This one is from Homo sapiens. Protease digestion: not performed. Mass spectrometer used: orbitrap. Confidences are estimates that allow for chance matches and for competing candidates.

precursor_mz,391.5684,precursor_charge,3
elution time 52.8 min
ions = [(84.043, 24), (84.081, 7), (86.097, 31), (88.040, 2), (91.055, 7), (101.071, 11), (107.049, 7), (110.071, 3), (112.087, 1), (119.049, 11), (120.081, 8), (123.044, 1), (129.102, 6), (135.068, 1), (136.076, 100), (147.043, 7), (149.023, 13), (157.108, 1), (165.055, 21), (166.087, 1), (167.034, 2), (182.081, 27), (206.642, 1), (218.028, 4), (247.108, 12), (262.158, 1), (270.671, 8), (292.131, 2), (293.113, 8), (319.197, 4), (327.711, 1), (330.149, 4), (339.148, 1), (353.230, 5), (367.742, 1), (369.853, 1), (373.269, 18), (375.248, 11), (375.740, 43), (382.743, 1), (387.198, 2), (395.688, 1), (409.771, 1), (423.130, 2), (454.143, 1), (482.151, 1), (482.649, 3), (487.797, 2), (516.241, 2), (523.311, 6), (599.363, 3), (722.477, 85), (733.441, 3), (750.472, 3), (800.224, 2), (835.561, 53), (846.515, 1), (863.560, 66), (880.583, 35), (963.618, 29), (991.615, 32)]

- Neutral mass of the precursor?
  The expression (m/z − 1.00728) × 3 evaluates to 1171.683 Da.

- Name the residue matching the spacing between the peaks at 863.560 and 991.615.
  A gap of 128.055 fits glutamine (Q), residue mass 128.059.

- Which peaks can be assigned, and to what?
  - 136.076: Y immonium
- 722.477: a6
- 863.560: b7
- 835.561: a7
- 375.740: b6^2
- 991.615: b8
- 86.097: L/I immonium
- 963.618: a8
- 182.081: y1
- 84.043: Q-NH3 immonium
- 101.071: Q immonium
- 120.081: b2-NH3^2
- 293.113: y2-NH3
- 270.671: b4^2
- 523.311: b4-NH3
- 319.197: b5^2
- 733.441: b6-NH3
- 750.472: b6
- 487.797: b8-NH3^2
- 292.131: y2-H2O
- 112.087: R-NH3 immonium
- 262.158: b4-NH3^2
- 206.642: b3^2

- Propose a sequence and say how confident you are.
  {"RVRQPILQY": 0.99}